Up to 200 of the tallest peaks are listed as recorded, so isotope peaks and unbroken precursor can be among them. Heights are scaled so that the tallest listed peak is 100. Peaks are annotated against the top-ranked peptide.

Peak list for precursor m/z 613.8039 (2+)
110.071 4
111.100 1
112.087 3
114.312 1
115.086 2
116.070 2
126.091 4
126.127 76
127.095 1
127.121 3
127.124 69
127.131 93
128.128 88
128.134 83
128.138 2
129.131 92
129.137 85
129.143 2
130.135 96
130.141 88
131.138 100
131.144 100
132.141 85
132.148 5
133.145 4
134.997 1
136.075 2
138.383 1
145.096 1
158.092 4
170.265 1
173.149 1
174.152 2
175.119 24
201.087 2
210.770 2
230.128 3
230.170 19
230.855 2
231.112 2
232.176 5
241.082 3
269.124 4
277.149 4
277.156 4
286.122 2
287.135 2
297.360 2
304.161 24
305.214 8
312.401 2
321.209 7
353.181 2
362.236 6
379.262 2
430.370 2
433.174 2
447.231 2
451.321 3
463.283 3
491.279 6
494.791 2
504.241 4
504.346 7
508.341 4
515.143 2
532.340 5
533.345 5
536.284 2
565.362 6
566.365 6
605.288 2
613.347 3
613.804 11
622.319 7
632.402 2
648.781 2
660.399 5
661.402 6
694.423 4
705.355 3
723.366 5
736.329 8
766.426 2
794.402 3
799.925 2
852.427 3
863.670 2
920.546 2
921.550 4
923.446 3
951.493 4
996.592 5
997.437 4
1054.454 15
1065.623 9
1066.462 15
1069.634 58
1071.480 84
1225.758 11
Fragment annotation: y1 +R = 175.12, y2 +E = 304.16, y4 +AE = 504.24, y5 +T = 605.29, y6 +M = 736.33, b1 +[TMTpro]-G = 362.24, b2 +E = 491.28, b3 +M = 622.32, b4 +T = 723.37, b5 +A = 794.40, b6 +E = 923.45, y1-NH3 = 158.09, y2-NH3 = 287.14, b4-H2O = 705.36, a2 = 463.28, parent^2 = 613.80, internal-EMTA = 433.17, imm R-NH3 = 112.09, tag ion = 305.21, reporter ion = 126.13, reporter ion = 127.12, reporter ion = 127.12, reporter ion = 127.13, reporter ion = 128.13, reporter ion = 128.13, reporter ion = 128.14, reporter ion = 129.13, reporter ion = 129.14, reporter ion = 129.14, reporter ion = 130.14, reporter ion = 130.14, reporter ion = 131.14, reporter ion = 131.14, reporter ion = 132.14, reporter ion = 132.15, reporter ion = 133.15
Suggested sequence: [TMTpro]-GEMTAEER
Confidence: confident, 99%
Share of listed intensity explained: 76%
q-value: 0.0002
Species: Mus musculus
Measured neutral mass: 1225.593 Da

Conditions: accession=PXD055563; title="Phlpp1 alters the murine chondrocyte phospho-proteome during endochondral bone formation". Sample species: Mus musculus. The sample: material: chondrocytes; extract: total protein (unenriched); fraction: 07. The sample was digested using trypsin. Mass spectrometer used: Orbitrap Fusion Lumos.